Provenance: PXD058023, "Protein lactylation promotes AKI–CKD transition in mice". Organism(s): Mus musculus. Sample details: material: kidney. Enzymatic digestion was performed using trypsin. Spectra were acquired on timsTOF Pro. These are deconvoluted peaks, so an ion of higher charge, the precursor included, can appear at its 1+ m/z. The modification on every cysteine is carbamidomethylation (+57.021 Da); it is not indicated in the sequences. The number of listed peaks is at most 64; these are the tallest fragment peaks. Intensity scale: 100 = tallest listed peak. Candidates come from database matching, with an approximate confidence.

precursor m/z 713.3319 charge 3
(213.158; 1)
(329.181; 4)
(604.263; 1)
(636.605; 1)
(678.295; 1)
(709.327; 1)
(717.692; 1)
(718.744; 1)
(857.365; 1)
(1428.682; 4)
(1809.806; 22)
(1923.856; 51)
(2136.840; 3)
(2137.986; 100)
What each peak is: -
Proposed peptides: not identified
Observed mass: 2136.974 Da